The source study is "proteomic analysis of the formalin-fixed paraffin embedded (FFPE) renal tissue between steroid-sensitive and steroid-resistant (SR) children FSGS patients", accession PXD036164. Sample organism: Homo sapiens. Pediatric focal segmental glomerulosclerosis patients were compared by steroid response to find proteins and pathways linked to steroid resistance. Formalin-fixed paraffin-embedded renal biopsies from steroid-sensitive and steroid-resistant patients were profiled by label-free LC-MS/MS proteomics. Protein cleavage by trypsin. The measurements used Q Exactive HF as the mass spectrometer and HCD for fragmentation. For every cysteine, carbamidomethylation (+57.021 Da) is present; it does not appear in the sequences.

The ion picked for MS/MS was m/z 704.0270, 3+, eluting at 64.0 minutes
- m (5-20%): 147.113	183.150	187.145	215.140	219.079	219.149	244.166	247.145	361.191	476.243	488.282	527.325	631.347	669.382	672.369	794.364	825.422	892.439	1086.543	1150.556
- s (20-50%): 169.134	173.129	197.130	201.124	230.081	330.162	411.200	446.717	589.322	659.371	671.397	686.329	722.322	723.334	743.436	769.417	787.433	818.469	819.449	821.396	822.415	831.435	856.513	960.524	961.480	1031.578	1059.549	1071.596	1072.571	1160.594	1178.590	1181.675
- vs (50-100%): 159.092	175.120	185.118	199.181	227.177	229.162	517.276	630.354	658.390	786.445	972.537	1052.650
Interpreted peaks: 159.092 (immonium W), 175.120 (y1), 488.282 (y4), 658.390 (y6), 722.322 (b7), 769.417 (y7-NH3), 786.445 (y7), 821.396 (b8), 892.439 (b9), 972.537 (y8), 1071.596 (y9)
Match: YM[Oxidation]ASGPVVAM[Oxidation]VWQGLDVVR
Confidence: near certain, 99%
Close rivals: nothing close
Modified residues: oxidation on M2 and oxidation on M10 | Molecular formula: C94H148N24O27S2 | Share of listed intensity explained: 25% | Bond coverage: 9 of 18 | Protein match: Nucleoside diphosphate kinase 3 (NME3, Q13232) | Protein positions: 84-102 | Protein's organism: Homo sapiens | Order not shown by the fragments: Y1-V7, G14-L15, D16-V18